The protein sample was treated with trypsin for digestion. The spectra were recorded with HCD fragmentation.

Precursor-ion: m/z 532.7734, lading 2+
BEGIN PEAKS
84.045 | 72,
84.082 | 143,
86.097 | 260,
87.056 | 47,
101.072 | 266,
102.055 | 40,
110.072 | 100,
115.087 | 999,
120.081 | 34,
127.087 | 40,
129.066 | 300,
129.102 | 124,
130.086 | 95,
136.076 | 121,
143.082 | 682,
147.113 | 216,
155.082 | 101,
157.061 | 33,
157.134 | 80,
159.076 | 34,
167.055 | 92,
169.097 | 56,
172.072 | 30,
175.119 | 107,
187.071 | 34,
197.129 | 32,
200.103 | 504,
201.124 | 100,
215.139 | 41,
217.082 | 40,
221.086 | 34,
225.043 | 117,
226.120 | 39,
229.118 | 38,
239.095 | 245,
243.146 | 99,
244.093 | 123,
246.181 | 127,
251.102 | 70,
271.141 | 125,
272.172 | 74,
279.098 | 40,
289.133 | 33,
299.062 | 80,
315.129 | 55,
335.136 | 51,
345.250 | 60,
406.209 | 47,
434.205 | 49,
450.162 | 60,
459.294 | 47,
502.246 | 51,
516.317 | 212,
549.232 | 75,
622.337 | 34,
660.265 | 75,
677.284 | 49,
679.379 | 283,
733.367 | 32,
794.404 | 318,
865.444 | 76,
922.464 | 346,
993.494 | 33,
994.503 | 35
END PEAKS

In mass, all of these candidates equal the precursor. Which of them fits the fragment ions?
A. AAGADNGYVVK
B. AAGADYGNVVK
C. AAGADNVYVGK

AAGADYGNVVK, candidate B. Counting the matched b and y ions gives 11 for A, 14 for B and 9 for C.

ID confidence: confident
Annotated peaks: 84.082 [imm. K-NH3], 87.056 [imm. N], 101.072 [internal AG-CO], 115.087 [a2], 129.066 [internal AG], 129.102 [y1-H2O], 130.086 [y1-NH3], 136.076 [imm. Y], 143.082 [b2], 147.113 [y1], 159.076 [internal AD-CO], 172.072 [internal GN], 187.071 [internal AD], 200.103 [b3], 243.146 [a4], 244.093 [internal GAD], 246.181 [y2], 251.102 [internal DY-CO], 271.141 [b4], 279.098 [internal DY], 315.129 [internal AGAD], 335.136 [internal YGN], 345.250 [y3], 434.205 [internal YGNV], 450.162 [internal DYGN], 459.294 [y4], 516.317 [y5], 549.232 [b6], 679.379 [y6], 794.404 [y7], 865.444 [y8], 922.464 [y9], 993.494 [y10], 994.503 [y10 M+1]